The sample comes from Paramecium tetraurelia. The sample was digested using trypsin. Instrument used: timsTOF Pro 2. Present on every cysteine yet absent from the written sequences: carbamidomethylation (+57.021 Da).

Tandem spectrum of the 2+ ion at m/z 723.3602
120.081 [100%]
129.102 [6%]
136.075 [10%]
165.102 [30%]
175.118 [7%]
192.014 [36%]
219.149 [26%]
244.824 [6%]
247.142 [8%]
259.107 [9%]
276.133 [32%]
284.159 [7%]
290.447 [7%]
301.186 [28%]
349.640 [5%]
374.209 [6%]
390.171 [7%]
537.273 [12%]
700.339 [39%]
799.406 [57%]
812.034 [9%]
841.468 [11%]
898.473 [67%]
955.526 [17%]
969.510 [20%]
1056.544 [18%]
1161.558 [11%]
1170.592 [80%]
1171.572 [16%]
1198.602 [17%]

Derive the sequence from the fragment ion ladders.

A precursor at m/z 723.3602 with charge 2+ means a neutral mass of 1444.706 Da.

y ions, from the C-terminus, starting at water plus a proton (19.018):
y1 175.118: +156.100 = R
y3 374.209: +199.091 = perhaps A + Q (order unknown)
y4 537.273: +163.064 = Y
y5 700.339: +163.066 = Y
y6 799.406: +99.067 = V
y7 898.473: +99.067 = V
y8 969.510: +71.037 = A
y9 1056.544: +87.034 = S
y10 1170.592: +114.048 = N
Delta mass, final y ion to intact peptide (MH+): 275.12 = perhaps F + Q, or K + M(+15.99) (order unknown)

The b ions, taken from the N-terminus, build up from a proton (1.007):
b2 276.133: +275.126 = perhaps F + Q, or K + M(+15.99) (order unknown)
b3 390.171: +114.038 = N

So far the sequence reads [gap 275.126]NSAVVYY[gap 199.091]R, with masses in place of the unread parts.

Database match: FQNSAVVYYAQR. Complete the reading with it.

275.126 = FQ (calculated 275.127)
199.091 = AQ (calculated 199.096)
The whole peptide comes to 1444.710 Da, against 1444.706 measured.

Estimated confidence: 99%
Assignments:
- 120.081: immonium F
- 136.075: immonium Y
- 175.118: y1
- 259.107: b2-NH3
- 276.133: b2
- 374.209: y3
- 390.171: b3
- 537.273: y4
- 700.339: y5
- 799.406: y6
- 898.473: y7
- 969.510: y8
- 1056.544: y9
- 1170.592: y10